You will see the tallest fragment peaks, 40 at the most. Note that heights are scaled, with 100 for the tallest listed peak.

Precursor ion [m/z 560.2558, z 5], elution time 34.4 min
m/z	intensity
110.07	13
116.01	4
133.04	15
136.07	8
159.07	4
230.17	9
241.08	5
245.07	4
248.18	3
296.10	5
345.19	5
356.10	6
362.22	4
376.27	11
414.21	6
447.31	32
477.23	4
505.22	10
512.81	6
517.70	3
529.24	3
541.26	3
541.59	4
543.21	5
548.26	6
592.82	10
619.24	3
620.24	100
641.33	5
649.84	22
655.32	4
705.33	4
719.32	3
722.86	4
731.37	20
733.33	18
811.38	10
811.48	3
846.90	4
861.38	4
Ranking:
1. [+229.1629]-DC[+57.0215]DLQEDAC[+57.0215]YNC[+57.0215]GRGGHIAK[+229.1629] 0.99
PTMs: a TMT 6/10/11-plex tag on the N-terminus, carbamidomethylation on C2, carbamidomethylation on C9, carbamidomethylation on C12 and a TMT 6/10/11-plex tag on K20
Precursor error: -12.8 ppm
Explained intensity: 84%
Bonds covered: 14 of 19
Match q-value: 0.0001
Measured neutral mass: 2796.243 Da
Assigned peaks:
110.07	13	imm(H)
116.01	4	?
133.04	15	imm(C(cam))
136.07	8	imm(Y)
159.07	4	?
230.17	9	intact tag
241.08	5	?
245.07	4	internal ED
248.18	3	?
296.10	5	?
345.19	5	b_1
356.10	6	?
362.22	4	?
376.27	11	y_1
414.21	6	?
447.31	32	y_2
477.23	4	a_2
505.22	10	b_2
512.81	6	y_8++
517.70	3	?
529.24	3	?
541.26	3	y_12+++
541.59	4	y_12+++ 13C
543.21	5	?
548.26	6	?
592.82	10	y_9++
619.24	3	?
620.24	100	b_3
641.33	5	y_10-NH3++
649.84	22	y_10++
655.32	4	?
705.33	4	a_4
719.32	3	?
722.86	4	y_11-NH3++
731.37	20	y_11++
733.33	18	b_4
811.38	10	y_12++
811.48	3	y_6
846.90	4	y_13++
861.38	4	b_5

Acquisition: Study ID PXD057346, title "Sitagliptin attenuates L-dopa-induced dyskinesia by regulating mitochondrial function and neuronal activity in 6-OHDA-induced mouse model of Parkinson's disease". Source species: Mus musculus. Sample details: run type: fraction series; material: striatum; mixed conditions: vehicle + L-dopa and sitagliptin + L-dopa; fraction: fraction 01. Digestion of the proteins employed trypsin. Fragment spectra were generated by HCD and measured on Orbitrap Exploris 240.